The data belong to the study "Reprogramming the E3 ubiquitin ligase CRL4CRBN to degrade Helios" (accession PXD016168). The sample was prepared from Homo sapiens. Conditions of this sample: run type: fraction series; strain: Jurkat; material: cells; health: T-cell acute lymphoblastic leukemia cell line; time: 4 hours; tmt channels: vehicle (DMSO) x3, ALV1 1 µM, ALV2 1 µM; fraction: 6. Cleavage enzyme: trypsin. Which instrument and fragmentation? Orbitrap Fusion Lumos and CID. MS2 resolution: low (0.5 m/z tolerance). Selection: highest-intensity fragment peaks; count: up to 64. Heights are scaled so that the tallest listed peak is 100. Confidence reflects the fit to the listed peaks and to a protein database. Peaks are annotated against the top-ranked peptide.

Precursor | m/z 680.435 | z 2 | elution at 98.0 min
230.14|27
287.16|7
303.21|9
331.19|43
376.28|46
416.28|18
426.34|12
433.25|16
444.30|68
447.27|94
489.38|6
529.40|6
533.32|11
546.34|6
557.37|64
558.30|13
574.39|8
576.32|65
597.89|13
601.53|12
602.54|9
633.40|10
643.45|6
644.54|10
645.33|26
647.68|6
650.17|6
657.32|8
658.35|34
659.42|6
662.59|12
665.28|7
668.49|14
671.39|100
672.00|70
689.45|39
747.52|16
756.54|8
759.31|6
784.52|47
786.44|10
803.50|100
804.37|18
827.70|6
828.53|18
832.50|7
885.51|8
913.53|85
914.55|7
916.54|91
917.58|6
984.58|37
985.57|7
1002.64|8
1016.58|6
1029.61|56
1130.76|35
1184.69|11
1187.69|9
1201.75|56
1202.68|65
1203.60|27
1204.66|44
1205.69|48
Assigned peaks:
803.50: y5+
447.27: y2+
916.54: y6+
913.53: b6+
444.30: b2+
576.32: y3+
557.37: b3+
1029.61: y7+
784.52: b5+
376.28: y1+
331.19: b1+
689.45: y4+
984.58: b7+
416.28: a2+
804.37: y5+ isotope
426.34: b2-H2O+
786.44: y5-NH3+
303.21: a1+
885.51: a6+
756.54: a5+
914.55: b6+ isotope
985.57: b7+ isotope
529.40: a3+
917.58: y6+ isotope
643.45: a4+
Putative peptide: (tmt)-TILNLEAK(tmt)
Certainty: 0.99
Other contenders: none found
Mods: a TMT 6/10/11-plex tag on the N-terminus and a TMT 6/10/11-plex tag on K8
Intensity explained: 54%
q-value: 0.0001
Organism: Homo sapiens
Neutral mass: 1358.855 Da
Order not shown by the fragments: none